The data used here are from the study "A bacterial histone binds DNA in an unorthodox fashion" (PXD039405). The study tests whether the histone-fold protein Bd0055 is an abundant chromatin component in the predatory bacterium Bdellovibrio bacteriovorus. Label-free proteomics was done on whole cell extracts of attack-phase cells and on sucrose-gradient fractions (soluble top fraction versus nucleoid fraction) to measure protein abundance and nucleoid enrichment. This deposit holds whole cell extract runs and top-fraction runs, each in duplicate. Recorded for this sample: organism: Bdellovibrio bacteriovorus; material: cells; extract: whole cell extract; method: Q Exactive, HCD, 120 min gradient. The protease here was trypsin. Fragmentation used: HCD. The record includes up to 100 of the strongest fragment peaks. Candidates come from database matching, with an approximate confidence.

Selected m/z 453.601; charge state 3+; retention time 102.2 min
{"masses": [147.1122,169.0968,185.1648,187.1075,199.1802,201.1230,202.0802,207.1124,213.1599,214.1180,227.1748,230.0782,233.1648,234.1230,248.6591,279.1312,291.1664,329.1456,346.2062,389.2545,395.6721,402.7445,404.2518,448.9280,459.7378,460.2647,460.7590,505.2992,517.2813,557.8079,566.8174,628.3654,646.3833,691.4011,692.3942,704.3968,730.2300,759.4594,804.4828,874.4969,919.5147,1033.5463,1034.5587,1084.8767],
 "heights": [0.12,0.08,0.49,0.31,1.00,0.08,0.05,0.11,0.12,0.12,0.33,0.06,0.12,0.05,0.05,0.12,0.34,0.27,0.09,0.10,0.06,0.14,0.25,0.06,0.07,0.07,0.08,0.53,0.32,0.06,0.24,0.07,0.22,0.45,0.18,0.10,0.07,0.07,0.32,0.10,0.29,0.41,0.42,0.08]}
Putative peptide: LLVNDLK[+58.0055]TLGSK 75%
Observed mass: 1357.781 Da
Marked peaks:
* 147.1122 = y1
* 291.1664 = y3
* 404.2518 = y4
* 505.2992 = y5
* 691.4011 = y6
* 346.2062 = y6++
* 804.4828 = y7
* 402.7445 = y7++
* 919.5147 = y8
* 460.2647 = y8++
* 1033.5463 = y9
* 517.2813 = y9++
* 566.8174 = y10++
* 227.1748 = b2
* 557.8079 = y10-H2O++
* 199.1802 = a2
* 185.1648 = int(LV-CO)
* 213.1599 = int(LV)
* 214.1180 = int(VN)
* 230.0782 = int(ND)
* 329.1456 = int(VND)
* 1034.5587 = y9 M+1